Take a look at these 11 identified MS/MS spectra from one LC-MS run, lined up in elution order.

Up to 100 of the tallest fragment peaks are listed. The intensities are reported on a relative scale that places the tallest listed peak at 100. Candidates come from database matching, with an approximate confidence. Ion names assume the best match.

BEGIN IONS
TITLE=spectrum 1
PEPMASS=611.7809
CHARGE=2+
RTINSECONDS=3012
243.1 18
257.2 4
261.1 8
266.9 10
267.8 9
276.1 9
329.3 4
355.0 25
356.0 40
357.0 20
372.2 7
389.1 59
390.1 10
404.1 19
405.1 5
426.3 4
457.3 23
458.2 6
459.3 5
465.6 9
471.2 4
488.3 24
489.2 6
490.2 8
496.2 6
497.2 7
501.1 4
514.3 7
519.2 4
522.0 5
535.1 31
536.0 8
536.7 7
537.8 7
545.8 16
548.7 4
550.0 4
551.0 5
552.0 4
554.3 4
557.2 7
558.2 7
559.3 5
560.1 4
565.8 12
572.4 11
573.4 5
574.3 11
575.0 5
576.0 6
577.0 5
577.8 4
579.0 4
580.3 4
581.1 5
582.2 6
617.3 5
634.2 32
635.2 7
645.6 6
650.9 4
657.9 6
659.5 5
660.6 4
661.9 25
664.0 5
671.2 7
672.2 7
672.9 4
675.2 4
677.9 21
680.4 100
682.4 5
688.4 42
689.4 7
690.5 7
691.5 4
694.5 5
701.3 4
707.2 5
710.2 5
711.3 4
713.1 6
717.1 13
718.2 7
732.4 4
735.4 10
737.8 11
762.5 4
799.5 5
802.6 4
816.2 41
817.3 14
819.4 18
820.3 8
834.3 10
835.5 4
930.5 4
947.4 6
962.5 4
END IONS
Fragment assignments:
261.1 → y3+ +QGG
389.1 → y4+ +K
488.3 → y5+ +V
688.4 → y7+ +VT
819.4 → y8+ +M
947.4 → y9+ +Q
276.1 → b2+ +DC[Carbamidomethyl]
404.1 → b3+ +Q
535.1 → b4+ +M
634.2 → b5+ +V
735.4 → b6+ +T
834.3 → b7+ +V
574.3 → b10++ +KQG
243.1 → y3-H2O+
471.2 → y5-NH3+
717.1 → b6-H2O+
816.2 → b7-H2O+
390.1 → y4+ iso1
405.1 → b3+ iso1
489.2 → y5+ iso1
536.0 → b4+ iso1
635.2 → b5+ iso1
689.4 → y7+ iso1
817.3 → b7-H2O+ iso1
820.3 → y8+ iso1
Matches:
- DC[Carbamidomethyl]QMVTVKQGG	very strong, 99%
Species: Schizosaccharomyces pombe
Residues whose order the peaks leave open: D1-C2, Q9-G10

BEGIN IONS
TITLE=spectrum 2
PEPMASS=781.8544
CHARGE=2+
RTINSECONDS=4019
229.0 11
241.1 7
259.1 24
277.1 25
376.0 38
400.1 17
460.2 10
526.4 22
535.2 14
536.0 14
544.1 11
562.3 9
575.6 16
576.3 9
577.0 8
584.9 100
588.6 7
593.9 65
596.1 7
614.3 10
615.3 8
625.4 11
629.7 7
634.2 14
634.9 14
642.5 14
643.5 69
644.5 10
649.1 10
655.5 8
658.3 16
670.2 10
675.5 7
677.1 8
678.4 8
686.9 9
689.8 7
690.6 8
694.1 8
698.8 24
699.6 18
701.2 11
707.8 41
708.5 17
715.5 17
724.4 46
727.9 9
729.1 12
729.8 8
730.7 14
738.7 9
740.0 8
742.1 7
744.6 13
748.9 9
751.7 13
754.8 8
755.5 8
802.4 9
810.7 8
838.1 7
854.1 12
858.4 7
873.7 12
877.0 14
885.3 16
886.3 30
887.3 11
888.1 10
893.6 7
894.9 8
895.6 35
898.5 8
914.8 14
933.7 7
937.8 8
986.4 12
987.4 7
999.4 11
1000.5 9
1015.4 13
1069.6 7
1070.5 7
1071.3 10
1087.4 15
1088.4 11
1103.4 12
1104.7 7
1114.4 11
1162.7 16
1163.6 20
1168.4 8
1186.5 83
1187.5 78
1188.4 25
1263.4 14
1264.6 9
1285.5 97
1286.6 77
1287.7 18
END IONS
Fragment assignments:
460.2 → y4+
886.3 → y8+
999.4 → y9+ +L
1114.4 → y10+ +D
614.3 → y11++ +I
724.4 → y13++ +YG
677.1 → b6+
1103.4 → b10+
1263.4 → b11+ +C[Carbamidomethyl]
986.4 → b9-H2O+
887.3 → y8+ iso1
1000.5 → y9+ iso1
1264.6 → b11+ iso1
Matches:
- DYGIDLGRNVC[Carbamidomethyl]HGS	strong, 90%
Species: Schizosaccharomyces pombe
Residues whose order the peaks leave open: Y2-G3, G7-V10, H12-S14

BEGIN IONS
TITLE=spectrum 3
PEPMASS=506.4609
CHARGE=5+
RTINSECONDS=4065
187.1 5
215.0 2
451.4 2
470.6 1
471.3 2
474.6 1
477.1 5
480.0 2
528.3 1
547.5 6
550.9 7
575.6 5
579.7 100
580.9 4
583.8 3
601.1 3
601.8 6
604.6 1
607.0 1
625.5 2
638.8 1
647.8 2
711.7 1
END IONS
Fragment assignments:
647.8 → y11++
Matches:
- DVDARVAYGC[Carbamidomethyl]QQAYKMNILKKG	strong, 90%
Species: Schizosaccharomyces pombe
Residues whose order the peaks leave open: D1-Q11, Q12-G22

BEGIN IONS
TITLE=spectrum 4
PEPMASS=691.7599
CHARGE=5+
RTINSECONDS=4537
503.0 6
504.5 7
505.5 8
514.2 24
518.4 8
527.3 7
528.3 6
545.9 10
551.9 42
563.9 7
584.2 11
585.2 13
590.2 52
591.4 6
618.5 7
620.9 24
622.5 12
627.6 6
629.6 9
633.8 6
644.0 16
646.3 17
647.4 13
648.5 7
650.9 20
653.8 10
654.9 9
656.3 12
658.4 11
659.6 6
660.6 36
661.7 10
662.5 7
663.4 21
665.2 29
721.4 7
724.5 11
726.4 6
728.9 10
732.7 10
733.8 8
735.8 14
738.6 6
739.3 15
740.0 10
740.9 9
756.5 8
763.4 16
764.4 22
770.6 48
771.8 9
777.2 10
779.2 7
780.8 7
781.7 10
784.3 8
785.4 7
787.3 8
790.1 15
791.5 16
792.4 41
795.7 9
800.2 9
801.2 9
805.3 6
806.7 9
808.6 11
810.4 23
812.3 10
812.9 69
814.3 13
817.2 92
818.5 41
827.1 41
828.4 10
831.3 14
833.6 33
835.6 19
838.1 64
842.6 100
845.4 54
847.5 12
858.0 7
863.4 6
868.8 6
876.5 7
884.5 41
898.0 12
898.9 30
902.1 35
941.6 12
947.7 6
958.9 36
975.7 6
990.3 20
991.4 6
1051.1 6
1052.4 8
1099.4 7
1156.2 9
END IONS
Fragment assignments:
518.4 → y5+
845.4 → y15++
902.1 → y16++ +N
958.9 → y17++ +L
527.3 → b5+
763.4 → b7+ +HV
620.9 → b11++
827.1 → b14++ +LWL
990.3 → b17++ +NPD
660.6 → b17+++
646.3 → b6-H2O+
770.6 → b13++ or b20+++
Matches:
- DAIVKHVPKDHLWLNPDC[Carbamidomethyl]GLKTRGWPETTA	very strong, 99%
Species: Schizosaccharomyces pombe
Residues whose order the peaks leave open: D1-K5, H6-V7, P8-H11, L12-W13, P16-D17, C18-W25, P26-A30

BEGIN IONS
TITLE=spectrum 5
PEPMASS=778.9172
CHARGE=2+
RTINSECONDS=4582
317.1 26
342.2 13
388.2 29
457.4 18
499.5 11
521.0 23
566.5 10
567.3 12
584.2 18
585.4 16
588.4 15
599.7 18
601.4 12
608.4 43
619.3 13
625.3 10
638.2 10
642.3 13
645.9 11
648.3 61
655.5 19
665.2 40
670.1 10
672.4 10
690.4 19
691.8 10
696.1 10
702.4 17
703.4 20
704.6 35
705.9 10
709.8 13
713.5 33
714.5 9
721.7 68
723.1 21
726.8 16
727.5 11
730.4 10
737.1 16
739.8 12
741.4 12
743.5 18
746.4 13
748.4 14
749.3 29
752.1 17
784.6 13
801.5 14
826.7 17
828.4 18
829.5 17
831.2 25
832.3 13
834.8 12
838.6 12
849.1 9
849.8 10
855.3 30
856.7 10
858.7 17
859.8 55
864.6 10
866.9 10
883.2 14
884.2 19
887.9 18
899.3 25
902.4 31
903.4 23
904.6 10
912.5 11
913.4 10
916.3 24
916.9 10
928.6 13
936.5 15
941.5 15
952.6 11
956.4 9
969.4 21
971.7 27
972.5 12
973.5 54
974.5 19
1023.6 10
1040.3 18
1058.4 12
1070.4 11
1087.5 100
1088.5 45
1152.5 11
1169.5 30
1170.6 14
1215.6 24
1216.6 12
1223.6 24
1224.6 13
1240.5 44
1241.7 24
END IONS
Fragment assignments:
317.1 → y3+ +KGL
388.2 → y4+ +A
702.4 → y7+ +NAE
902.4 → y9+ +EA
973.5 → y10+ +A
1087.5 → y11+ +N
1215.6 → y12+ +K
608.4 → y12++
665.2 → y13++ +L
721.7 → y14++ +L
342.2 → b3+ +DLL
584.2 → b5+ +KN
855.3 → b8+ +AEA
969.4 → b9+ +N
1169.5 → b11+ +AE
1240.5 → b12+ +A
713.5 → b14++ +KG
956.4 → y10-NH3+
1070.4 → y11-NH3+
567.3 → b5-NH3+
1152.5 → b11-NH3+
974.5 → y10+ iso1
1088.5 → y11+ iso1
1170.6 → b11+ iso1
1216.6 → y12+ iso1
1241.7 → b12+ iso1
Matches:
- DLLKNAEANAEAKGL	very strong, 99%
Residues whose order the peaks leave open: E7-A8, A10-E11, K13-G14

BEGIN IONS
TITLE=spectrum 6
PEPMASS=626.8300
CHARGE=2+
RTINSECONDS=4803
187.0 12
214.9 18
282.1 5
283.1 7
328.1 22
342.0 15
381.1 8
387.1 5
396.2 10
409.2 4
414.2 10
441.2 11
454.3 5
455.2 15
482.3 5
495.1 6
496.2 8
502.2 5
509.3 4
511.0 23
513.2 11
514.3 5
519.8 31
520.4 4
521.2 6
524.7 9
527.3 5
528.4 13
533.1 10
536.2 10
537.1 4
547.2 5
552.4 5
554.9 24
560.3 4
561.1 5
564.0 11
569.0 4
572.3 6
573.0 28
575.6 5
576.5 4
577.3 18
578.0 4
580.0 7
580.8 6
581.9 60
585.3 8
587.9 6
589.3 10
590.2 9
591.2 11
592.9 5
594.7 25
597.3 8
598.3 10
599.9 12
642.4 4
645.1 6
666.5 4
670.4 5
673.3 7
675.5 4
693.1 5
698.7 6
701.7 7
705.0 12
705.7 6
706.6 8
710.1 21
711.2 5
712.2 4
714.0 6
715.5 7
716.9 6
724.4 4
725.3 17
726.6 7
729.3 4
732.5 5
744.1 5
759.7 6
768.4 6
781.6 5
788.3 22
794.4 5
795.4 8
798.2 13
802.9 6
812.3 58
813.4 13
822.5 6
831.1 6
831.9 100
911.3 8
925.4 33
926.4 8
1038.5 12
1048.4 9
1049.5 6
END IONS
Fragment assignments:
342.0 → y3+ +HEG
455.2 → y4+ +L
725.3 → y7+ +NGV
812.3 → y8+ +S
925.4 → y9+ +L
1038.5 → y10+ +I
519.8 → y10++
214.9 → b2+ +DV
328.1 → b3+ +I
441.2 → b4+ +L
642.4 → b6+ +SN
1048.4 → b10+
524.7 → b10++
589.3 → b11++ +E
536.2 → y5-H2O+
794.4 → y8-H2O+
795.4 → y8-NH3+
187.0 → a2+ or y2-H2O+
537.1 → y5-H2O+ iso1
813.4 → y8+ iso1
926.4 → y9+ iso1
1049.5 → b10+ iso1
Matches:
- DVILSNGVLHEG	very strong, 99%
Species: Schizosaccharomyces pombe
Residues whose order the peaks leave open: D1-V2, G7-V8

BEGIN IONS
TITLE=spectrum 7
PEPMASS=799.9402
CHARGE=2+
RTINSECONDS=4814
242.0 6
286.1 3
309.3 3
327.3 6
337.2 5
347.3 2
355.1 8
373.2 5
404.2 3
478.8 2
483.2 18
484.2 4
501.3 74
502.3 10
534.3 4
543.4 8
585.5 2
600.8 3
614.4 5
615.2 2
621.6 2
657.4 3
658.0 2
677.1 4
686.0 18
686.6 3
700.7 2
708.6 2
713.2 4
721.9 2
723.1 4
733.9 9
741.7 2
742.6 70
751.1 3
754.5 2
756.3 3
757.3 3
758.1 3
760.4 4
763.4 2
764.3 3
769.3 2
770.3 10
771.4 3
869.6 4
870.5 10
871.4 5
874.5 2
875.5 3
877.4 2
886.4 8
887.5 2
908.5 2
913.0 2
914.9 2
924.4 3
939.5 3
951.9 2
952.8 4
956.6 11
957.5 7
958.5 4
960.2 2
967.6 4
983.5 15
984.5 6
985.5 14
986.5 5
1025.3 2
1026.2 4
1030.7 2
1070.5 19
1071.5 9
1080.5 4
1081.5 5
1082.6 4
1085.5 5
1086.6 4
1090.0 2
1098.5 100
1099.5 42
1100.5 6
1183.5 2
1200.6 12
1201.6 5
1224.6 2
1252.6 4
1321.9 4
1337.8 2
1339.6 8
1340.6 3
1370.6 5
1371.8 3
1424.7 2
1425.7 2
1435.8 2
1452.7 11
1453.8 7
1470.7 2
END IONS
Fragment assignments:
347.3 → y3+ +SLK
404.2 → y4+ +G
501.3 → y5+ +P
614.4 → y6+ +I
869.6 → y8+ +RV
956.6 → y9+ +S
478.8 → y9++
1085.5 → y10+ +E
543.4 → y10++
1200.6 → y11+ +D
600.8 → y11++
1370.6 → y13+ +GI
686.0 → y13++
742.6 → y14++ +I
286.1 → b3+ +DIG
886.4 → b8+
985.5 → b9+ +V
1098.5 → b10+ +I
1252.6 → b12+ +PG
1339.6 → b13+ +S
1452.7 → b14+ +L
483.2 → y5-H2O+
939.5 → y9-NH3+
1080.5 → b10-H2O+
1081.5 → b10-NH3+
1435.8 → b14-NH3+
1070.5 → a10+
1224.6 → a12+
733.9 → y14-H2O++ or y14-NH3++
502.3 → y5+ iso1
887.5 → b8+ iso1
986.5 → b9+ iso1
1082.6 → b10-NH3+ iso1
1086.6 → y10+ iso1
1099.5 → b10+ iso1
1201.6 → y11+ iso1
1340.6 → b13+ iso1
1371.8 → y13+ iso1
1453.8 → b14+ iso1
Matches:
- DIGIDESRVIPGSLK	very strong, 99%
Species: Schizosaccharomyces pombe
Residues whose order the peaks leave open: none

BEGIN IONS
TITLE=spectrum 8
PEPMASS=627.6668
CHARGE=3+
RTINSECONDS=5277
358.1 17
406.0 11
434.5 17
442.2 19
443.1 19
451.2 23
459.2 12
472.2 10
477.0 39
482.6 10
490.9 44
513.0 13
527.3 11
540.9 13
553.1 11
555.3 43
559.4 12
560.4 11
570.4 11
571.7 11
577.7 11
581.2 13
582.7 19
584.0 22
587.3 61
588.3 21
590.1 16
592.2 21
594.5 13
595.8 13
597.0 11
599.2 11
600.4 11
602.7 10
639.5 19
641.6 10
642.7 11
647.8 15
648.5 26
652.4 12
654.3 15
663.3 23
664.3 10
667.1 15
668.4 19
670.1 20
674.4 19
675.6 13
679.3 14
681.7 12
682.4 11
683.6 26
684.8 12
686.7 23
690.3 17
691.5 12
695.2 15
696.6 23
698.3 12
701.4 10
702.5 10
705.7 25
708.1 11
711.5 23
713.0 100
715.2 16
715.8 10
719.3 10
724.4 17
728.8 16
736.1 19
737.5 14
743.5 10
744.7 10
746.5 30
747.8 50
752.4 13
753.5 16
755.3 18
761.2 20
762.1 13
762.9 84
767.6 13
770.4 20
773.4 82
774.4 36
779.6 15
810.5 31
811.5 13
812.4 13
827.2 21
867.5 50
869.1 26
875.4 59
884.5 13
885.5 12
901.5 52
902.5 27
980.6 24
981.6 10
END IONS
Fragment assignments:
358.1 → y4+
459.2 → y5+ +T
587.3 → y6+ +K
773.4 → y7+ +W
901.5 → y8+ +Q
451.2 → y8++
600.4 → y11++ +QGI
762.9 → y14++ +DPL
472.2 → b4+
682.4 → b6+ +PL
810.5 → b7+ +Q
867.5 → b8+ +G
980.6 → b9+ +I
490.9 → b9++
555.3 → b10++ +Q
875.4 → b15++
647.8 → b11++ or y12-H2O++
588.3 → y6+ iso1
774.4 → y7+ iso1
811.5 → b7+ iso1
902.5 → y8+ iso1
981.6 → b9+ iso1
Matches:
- DIKDPLQGIQWKTPQGG	very strong, 99%
Species: Schizosaccharomyces pombe
Residues whose order the peaks leave open: D1-K3, P5-L6, P14-Q15

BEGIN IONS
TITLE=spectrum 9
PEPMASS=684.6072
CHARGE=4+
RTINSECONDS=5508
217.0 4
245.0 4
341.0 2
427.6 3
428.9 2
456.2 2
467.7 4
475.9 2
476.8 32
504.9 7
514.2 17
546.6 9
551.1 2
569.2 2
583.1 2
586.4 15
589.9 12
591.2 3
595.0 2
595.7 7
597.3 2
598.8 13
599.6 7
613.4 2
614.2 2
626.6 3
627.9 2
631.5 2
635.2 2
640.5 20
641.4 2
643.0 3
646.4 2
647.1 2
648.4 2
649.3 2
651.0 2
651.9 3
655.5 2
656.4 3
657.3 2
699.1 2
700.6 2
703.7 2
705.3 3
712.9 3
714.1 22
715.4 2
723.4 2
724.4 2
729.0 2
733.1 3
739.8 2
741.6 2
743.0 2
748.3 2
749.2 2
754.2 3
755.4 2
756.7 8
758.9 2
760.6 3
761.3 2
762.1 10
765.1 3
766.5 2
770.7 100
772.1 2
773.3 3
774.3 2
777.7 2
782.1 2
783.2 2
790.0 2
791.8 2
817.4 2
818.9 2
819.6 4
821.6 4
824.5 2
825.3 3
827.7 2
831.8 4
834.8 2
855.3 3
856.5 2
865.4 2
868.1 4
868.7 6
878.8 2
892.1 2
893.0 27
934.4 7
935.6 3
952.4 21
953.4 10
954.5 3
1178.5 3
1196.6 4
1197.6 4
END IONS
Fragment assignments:
591.2 → y5+
754.2 → y6+ +Y
855.3 → y7+ +T
952.4 → y8+ +P
1196.6 → y10+ +PF
598.8 → y10++
729.0 → y12++ +FL
640.5 → b11++
714.1 → b12++ +F
770.7 → b13++ +L
514.2 → b13+++
546.6 → b14+++ +P
755.4 → y6+ iso1
856.5 → y7+ iso1
953.4 → y8+ iso1
Matches:
- DKNEISLRSVHFLPFPTYKSELD	very strong, 99%
Species: Schizosaccharomyces pombe
Residues whose order the peaks leave open: D1-H11, K19-D23

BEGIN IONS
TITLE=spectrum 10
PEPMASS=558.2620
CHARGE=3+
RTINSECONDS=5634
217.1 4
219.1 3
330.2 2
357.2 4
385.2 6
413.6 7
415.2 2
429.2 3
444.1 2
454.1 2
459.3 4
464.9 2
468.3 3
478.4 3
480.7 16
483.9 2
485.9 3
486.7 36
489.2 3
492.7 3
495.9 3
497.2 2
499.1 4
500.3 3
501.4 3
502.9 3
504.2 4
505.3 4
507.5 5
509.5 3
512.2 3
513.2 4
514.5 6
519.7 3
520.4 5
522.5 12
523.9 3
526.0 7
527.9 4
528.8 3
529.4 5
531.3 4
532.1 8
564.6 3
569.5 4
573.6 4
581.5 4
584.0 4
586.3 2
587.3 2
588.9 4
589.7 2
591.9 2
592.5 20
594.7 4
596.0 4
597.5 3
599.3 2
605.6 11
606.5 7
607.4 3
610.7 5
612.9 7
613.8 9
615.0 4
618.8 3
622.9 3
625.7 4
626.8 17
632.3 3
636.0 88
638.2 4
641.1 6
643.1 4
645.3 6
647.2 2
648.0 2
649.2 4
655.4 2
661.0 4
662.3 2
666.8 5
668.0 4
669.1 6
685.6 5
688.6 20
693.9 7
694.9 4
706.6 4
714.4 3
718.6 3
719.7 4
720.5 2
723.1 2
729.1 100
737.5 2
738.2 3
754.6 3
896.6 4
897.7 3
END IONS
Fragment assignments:
592.5 → y9++
636.0 → y10++ +S
729.1 → y11++ +W
486.7 → y11+++
217.1 → b2+ +DT
626.8 → y10-H2O++
Matches:
- DTWSDNELRTWLH	very strong, 99%
Species: Schizosaccharomyces pombe
Residues whose order the peaks leave open: D1-T2, D5-H13

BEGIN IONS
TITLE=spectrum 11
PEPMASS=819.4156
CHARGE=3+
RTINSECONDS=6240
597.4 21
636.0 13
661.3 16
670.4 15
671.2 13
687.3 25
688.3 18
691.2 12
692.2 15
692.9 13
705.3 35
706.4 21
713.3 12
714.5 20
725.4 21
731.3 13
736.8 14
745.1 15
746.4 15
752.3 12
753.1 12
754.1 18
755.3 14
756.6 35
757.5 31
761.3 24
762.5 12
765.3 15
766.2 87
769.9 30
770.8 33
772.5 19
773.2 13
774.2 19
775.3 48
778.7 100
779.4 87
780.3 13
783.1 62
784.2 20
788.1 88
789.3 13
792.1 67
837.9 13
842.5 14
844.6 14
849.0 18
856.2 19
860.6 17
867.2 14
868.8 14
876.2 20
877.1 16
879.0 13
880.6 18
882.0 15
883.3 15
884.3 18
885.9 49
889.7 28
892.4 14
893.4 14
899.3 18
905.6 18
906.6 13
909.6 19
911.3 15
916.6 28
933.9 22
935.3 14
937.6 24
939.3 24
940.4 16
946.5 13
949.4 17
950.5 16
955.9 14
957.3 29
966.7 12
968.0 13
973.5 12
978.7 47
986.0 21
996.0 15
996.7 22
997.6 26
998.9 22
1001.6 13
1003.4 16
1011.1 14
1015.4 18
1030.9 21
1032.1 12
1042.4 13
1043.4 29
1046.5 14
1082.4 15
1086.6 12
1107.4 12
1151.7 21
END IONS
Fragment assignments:
597.4 → y5+
725.4 → y6+ +K
909.6 → y8+ +LA
996.7 → y9+ +S
885.9 → y16++
978.7 → y18++ +GE
687.3 → b6+
Matches:
- DQEKGEPFAEESLSLAKSLLQH	very strong, 99%
Species: Schizosaccharomyces pombe
Residues whose order the peaks leave open: D1-K4, G5-E6, P7-L13, L15-A16, S18-H22

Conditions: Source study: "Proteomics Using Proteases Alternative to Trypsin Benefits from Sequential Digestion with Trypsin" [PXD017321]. Sample source (organism): Schizosaccharomyces pombe OY26. The sample: strain: oy26; material: whole cell lysate; extract: in-gel digest with AspN. Digestion enzyme: Asp-N. Fragment spectra were generated by CID and measured on LTQ Orbitrap Elite. The fragment scans are low resolution (about ±0.5 m/z).